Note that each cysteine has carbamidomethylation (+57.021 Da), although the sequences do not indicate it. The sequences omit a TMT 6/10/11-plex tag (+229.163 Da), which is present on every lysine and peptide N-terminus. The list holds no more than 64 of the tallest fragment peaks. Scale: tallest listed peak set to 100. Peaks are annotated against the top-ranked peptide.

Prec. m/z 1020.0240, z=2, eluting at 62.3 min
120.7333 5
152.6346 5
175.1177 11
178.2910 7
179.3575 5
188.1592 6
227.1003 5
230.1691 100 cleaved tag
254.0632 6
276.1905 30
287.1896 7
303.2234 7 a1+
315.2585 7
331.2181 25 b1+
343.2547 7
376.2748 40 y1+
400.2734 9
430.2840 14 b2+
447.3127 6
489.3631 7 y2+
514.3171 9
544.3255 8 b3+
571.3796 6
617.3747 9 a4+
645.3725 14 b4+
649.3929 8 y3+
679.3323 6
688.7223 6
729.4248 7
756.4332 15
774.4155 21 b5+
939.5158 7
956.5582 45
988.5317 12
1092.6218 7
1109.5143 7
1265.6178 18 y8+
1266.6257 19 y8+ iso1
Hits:
- TVNTEPEMMQCLK, 99%
Mods: only the fixed ones
Elemental formula: C80[13C]8H149N19[15N]2O27S3
Calculated mass: 2038.0303 Da
Mass error: +1.5 ppm
Bond coverage: 8 of 12
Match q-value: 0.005
Source protein: Kinesin-like protein KIF21A (Kif21a, Q9QXL2)
Location: 194-206
Neutral mass: 2038.033 Da
Order not fixed by the main ion series: P6-Q10

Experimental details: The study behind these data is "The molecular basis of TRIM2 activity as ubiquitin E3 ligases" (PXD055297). The study covers Homo sapiens and Mus musculus. Conditions of this sample: method: TMT isobaric labelling, high pH reversed-phase fractionation, nanoLC-MS/MS DDA; fraction: fraction 11. Cleaved with trypsin. Ions fragmented via HCD.